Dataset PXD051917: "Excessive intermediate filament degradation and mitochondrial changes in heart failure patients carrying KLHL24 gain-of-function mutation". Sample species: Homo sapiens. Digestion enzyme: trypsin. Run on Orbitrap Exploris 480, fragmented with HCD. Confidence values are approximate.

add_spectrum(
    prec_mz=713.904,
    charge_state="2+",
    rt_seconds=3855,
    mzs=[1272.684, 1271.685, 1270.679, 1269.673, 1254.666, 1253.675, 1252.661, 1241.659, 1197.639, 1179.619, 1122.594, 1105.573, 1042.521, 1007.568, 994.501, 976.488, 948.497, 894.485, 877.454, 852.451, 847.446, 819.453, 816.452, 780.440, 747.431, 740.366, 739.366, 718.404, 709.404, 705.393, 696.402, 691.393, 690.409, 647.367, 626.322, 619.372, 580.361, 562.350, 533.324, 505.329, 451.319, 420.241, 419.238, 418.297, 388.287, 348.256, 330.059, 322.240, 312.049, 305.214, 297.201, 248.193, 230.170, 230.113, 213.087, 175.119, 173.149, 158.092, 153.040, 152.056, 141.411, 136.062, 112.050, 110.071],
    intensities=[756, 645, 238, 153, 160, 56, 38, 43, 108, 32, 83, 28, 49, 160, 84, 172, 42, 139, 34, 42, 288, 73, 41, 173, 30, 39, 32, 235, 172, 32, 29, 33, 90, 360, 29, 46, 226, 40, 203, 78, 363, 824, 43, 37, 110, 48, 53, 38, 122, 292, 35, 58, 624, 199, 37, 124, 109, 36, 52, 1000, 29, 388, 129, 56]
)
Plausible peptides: {"[TMTpro]-DINAEEK[TMTpro]": 0.50, "[TMTpro]-DLNAEEK[TMTpro]": 0.50}
Ion assignments for the first candidate: b(1) 420.241, y(1) 451.319, b(3) 647.367, cleaved tag 305.214, b(5) 847.446, b(4) 718.404, y(2) 580.361, b(2) 533.324, y(4) 780.440, b(6) 976.488, y(3) 709.404, y(6) 1007.568, y(5) 894.485, a(4) 690.409, a(2) 505.329, a(5) 819.453, a(3) 619.372, a(6) 948.497, y(2)-H2O 562.350, y(5)-NH3 877.454, y(3)-H2O 691.393, parent-NH3^2+ 705.393